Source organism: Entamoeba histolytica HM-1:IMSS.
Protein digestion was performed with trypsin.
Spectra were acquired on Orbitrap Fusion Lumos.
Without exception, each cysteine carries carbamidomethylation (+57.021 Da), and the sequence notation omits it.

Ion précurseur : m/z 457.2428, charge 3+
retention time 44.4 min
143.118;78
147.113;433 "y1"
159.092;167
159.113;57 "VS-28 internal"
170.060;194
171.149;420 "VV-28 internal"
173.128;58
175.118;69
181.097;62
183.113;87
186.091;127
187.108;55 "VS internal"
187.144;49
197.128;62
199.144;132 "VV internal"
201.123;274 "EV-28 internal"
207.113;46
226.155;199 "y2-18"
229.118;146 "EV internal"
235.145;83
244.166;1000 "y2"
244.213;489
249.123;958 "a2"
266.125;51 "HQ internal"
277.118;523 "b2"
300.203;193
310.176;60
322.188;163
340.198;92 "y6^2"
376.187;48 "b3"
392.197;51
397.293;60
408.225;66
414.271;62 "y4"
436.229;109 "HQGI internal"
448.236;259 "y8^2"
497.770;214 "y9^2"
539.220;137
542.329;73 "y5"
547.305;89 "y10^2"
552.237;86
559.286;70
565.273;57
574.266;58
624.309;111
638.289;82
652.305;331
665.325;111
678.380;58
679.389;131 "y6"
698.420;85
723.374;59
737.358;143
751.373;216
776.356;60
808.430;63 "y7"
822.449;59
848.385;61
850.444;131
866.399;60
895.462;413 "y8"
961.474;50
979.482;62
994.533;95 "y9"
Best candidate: FEVVSEHQGIPK (confidence 99%)
Modified residues: none; Precursor error: +2.0 ppm; Matched intensity: 58%; Backbone bonds with an ion: 9 of 11; From protein: TNase-like domain-containing protein (EHI_005150, C4M0A8); Position in protein: 96-107; Taxon: Entamoeba histolytica; Order not fixed by the main ion series: F1-E2, G9-I10